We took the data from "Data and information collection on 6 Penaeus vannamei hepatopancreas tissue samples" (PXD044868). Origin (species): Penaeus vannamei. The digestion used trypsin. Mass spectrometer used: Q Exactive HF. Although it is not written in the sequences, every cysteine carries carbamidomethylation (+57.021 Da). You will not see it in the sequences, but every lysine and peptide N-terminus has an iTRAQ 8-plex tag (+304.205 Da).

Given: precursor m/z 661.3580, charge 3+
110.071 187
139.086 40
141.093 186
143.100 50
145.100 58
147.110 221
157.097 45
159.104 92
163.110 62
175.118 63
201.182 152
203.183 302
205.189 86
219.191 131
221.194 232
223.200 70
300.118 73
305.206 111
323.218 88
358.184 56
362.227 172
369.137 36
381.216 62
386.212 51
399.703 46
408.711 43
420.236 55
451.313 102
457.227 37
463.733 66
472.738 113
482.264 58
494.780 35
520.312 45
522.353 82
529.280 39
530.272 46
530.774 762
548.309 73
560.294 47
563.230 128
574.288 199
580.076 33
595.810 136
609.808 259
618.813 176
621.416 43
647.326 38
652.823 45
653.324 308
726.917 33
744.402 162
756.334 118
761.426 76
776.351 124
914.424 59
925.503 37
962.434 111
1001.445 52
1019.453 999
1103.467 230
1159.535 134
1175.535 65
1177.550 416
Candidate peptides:
- DGTHTQLSGCVAK: 90%
Modifications: only the fixed ones; Theoretical neutral mass: 1981.0512 Da; Precursor mass error: +0.5 ppm; Explained intensity: 13%; Source protein: L-type lectin (C7M84_022924, A0A2D1UKD6); Species: Penaeus vannamei; Precursor neutral mass: 1981.052 Da; Residues whose order the peaks leave open: G2-H4, S8-C10
Peak labels:
110.071 187 imm. H
139.086 40 ?
141.093 186 ?
143.100 50 ?
145.100 58 ?
147.110 221 ?
157.097 45 ?
159.104 92 ?
163.110 62 ?
175.118 63 ?
201.182 152 ?
203.183 302 ?
205.189 86 ?
219.191 131 ?
221.194 232 ?
223.200 70 ?
300.118 73 ?
305.206 111 ?
323.218 88 ?
358.184 56 b4++
362.227 172 ?
369.137 36 ?
381.216 62 ?
386.212 51 ?
399.703 46 b5-H2O++
408.711 43 b5++
420.236 55 b1
451.313 102 y1
457.227 37 ?
463.733 66 b6-H2O++
472.738 113 b6++
482.264 58 ?
494.780 35 ?
520.312 45 ?
522.353 82 y2
529.280 39 b7++
530.272 46 ?
530.774 762 ?
548.309 73 ?
560.294 47 b3-H2O
563.230 128 ?
574.288 199 ?
580.076 33 ?
595.810 136 ?
609.808 259 ?
618.813 176 ?
621.416 43 y3
647.326 38 ?
652.823 45 ?
653.324 308 ?
726.917 33 ?
744.402 162 y11-H2O++
756.334 118 ?
761.426 76 ?
776.351 124 ?
914.424 59 ?
925.503 37 y6
962.434 111 ?
1001.445 52 ?
1019.453 999 ?
1103.467 230 ?
1159.535 134 ?
1175.535 65 ?
1177.550 416 ?